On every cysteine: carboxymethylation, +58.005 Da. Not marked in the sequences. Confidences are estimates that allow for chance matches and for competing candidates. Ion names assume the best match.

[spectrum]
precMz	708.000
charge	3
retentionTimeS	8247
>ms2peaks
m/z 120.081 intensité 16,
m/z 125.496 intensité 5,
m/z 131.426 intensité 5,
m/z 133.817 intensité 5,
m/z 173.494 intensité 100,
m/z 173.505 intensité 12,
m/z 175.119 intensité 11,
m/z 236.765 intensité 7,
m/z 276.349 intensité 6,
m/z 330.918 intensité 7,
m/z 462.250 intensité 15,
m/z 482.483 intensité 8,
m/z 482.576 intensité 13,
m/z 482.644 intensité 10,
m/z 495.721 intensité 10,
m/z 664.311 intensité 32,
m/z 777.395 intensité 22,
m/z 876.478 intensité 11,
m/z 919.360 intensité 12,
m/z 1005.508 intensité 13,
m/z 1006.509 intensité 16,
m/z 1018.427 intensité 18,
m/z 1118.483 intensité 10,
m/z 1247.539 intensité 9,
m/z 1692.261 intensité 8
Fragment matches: 175.12 (y1 +R) | 462.25 (y3 +WT) | 664.31 (y5 +SD) | 777.40 (y6 +L) | 1005.51 (y8 +EV) | 919.36 (b7) | 1018.43 (b8 +V) | 120.08 (F immonium) | 1006.51 (y8 isotope)
Possible sequences:
1) FFEDHENVVEVLSDWTR	90%
Mods: none | Chemical formula: C96H136N24O31 | Monoisotopic mass: 2120.9803 Da | Explained intensity: 41% | Backbone bonds with an ion: 7 of 16 | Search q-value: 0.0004 | Observed mass: 2120.978 Da

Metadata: The sample was sourced from Homo sapiens. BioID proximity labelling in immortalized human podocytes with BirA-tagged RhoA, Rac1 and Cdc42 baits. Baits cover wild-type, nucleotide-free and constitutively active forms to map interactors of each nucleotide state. Sample details: material: immortalized podocytes, streptavidin pulldown; treatment: BioID bait Cdc42; genotype: wild type. The proteins had been digested by trypsin. Instrument = Orbitrap Fusion.